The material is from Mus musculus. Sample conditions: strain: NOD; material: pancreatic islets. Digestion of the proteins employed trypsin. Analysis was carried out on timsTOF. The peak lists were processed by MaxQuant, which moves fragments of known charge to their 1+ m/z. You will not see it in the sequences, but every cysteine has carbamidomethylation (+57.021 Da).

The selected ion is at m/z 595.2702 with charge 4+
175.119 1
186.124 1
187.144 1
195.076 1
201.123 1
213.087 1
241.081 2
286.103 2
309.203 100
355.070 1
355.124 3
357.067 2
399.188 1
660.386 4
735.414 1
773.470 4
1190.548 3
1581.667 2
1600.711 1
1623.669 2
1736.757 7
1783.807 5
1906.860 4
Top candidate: EENVGLHQTLDQTLNELNCI + a calcium ion in place of two protons (+37.947 Da) (site open)
How sure: possible
Lower-ranked matches: -
Neutral mass: 2377.052 Da
Fragment annotation:
175.119 1 ?
186.124 1 ?
187.144 1 ?
195.076 1 ?
201.123 1 ?
213.087 1 ?
241.081 2 b2-H2O
286.103 2 ?
309.203 100 ?
355.070 1 ?
355.124 3 b3-H2O
357.067 2 ?
399.188 1 ?
660.386 4 ?
735.414 1 ?
773.470 4 ?
1190.548 3 ?
1581.667 2 y13-H2O
1600.711 1 ?
1623.669 2 ?
1736.757 7 y14
1783.807 5 ?
1906.860 4 y16